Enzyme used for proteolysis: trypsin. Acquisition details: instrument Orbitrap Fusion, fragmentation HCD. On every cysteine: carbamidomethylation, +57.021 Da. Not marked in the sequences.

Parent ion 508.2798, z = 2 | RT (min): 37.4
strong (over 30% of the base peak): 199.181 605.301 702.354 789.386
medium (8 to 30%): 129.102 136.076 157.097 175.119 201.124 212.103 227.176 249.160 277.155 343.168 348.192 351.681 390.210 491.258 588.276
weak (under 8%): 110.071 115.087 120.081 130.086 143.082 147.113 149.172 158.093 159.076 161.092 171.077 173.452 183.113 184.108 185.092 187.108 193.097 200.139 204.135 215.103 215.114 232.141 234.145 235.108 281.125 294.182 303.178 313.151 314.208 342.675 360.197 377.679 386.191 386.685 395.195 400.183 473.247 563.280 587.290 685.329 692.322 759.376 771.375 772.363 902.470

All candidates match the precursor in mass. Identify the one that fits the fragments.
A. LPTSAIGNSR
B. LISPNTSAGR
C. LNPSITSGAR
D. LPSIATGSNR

LISPNTSAGR, choice B. Matched b and y ion counts: 2 for A, 13 for B, 5 for C and 3 for D.

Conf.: 99%
Assigned peaks:
175.119 → y1
232.141 → y2
303.178 → y3
390.210 → y4
491.258 → y5
605.301 → y6
702.354 → y7
351.681 → y7^2+
789.386 → y8
395.195 → y8^2+
902.470 → y9
227.176 → b2
314.208 → b3
158.093 → y1-NH3
215.114 → y2-NH3
473.247 → y5-H2O
587.290 → y6-H2O
588.276 → y6-NH3
685.329 → y7-NH3
342.675 → y7-H2O^2+
343.168 → y7-NH3^2+
771.375 → y8-H2O
772.363 → y8-NH3
386.191 → y8-H2O^2+
386.685 → y8-NH3^2+
199.181 → a2
157.097 → int. SP-CO
159.076 → int. SA
183.113 → int. IS-H2O
184.108 → int. PN-CO
185.092 → int. SP
201.124 → int. IS
212.103 → int. PN
313.151 → int. PNT
400.183 → int. SPNT